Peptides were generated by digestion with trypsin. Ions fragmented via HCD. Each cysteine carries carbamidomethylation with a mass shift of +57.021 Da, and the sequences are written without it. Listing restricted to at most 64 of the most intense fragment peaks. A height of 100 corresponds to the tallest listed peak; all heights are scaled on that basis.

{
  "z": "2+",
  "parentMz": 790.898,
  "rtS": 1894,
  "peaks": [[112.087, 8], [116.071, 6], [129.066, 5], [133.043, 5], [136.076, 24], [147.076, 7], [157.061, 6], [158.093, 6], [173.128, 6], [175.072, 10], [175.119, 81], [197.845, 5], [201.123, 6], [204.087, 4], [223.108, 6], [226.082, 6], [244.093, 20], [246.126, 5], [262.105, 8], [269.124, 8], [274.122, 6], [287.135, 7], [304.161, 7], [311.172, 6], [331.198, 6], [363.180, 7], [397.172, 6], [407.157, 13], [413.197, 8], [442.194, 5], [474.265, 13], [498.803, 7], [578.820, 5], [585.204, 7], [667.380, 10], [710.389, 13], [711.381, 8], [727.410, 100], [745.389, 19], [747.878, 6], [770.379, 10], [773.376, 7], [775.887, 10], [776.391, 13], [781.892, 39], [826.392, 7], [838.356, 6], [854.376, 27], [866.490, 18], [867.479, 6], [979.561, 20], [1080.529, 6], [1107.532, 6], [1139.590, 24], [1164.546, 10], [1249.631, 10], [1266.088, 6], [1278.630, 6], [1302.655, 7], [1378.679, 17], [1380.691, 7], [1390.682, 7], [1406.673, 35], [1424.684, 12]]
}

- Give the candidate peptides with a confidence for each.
  - SSSYCLRPGVGLER (very strong)

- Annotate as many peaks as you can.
  727.410 y7; 175.119 y1; 781.892 precursor-H2O 2+; 1406.673 b13; 854.376 b7; 136.076 imm(Y); 1139.590 y10-NH3; 244.093 b3-H2O; 979.561 y9-NH3; 866.490 y8-NH3; 1378.679 a13; 710.389 y7-NH3; 474.265 y4; 407.157 b4-H2O; 175.072 b2; 1164.546 b11; 262.105 b3; 112.087 imm(R-NH3); 1302.655 y11-NH3; 585.204 b5; 304.161 y2; 498.803 y9 2+; 826.392 a7; 287.135 y2-NH3; 147.076 a2; 158.093 y1-NH3; 1107.532 b10; 274.122 int CL; 311.172 int PGVG; 157.061 b2-H2O; 578.820 y10 2+; 246.126 int CL-CO; 133.043 imm(C(cam))

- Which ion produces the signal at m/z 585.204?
  mz=585.204; ion=b5; description=the first 5 residues (SSSYC), charge 1+

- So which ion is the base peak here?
  What appears at m/z 727.410 is y7, namely the last 7 residues (PGVGLER), charge 1+.

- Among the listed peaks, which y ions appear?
  y1, y2, y4, y7, y9 and y10.

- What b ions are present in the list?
  b2, b3, b5, b7, b10, b11 and b13.